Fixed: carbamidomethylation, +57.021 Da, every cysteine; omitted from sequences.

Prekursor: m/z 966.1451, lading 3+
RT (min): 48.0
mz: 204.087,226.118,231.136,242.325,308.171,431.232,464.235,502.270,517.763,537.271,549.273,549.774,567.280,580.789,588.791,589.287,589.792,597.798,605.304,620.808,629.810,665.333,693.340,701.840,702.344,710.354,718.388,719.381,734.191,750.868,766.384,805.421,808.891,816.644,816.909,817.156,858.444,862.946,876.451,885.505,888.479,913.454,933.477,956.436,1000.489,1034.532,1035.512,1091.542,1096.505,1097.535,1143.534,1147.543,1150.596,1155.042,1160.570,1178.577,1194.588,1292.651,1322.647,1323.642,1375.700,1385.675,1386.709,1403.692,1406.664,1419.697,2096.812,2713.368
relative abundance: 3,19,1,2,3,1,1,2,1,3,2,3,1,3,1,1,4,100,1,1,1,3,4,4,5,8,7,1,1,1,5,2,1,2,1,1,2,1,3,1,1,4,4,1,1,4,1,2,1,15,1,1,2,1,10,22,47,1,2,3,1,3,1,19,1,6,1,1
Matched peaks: y3 +QQR = 431.232, y4 +A = 502.270, y5 +Y = 665.333, y6 +T = 766.384, y7 +F = 913.454, y8 +S = 1000.489, y9 +P = 1097.535, y9²⁺ = 549.273, y10 +P = 1194.588, y10²⁺ = 597.798, y11 +Q = 1322.647, y12 +P = 1419.697, y12²⁺ = 710.354, y10-H2O²⁺ = 588.791, y10-NH3²⁺ = 589.287, y12-NH3²⁺ = 701.840, int PQ = 226.118, int LGH = 308.171, y12-NH3²⁺ 13C = 702.344
Likeliest peptide: [+43.0058]-QKLGHPEALSAGTGSPQPPSFTYAQQR, fairly high
Mods: carbamylation on the N-terminus; Theoretical neutral mass: 2895.4264 Da; Protein match: Zyxin (ZYX, Q15942); Residues the ladder does not order: Q1-S15, Q25-R27

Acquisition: The sample was sourced from Homo sapiens. Tandem mass spectra were obtained by HCD.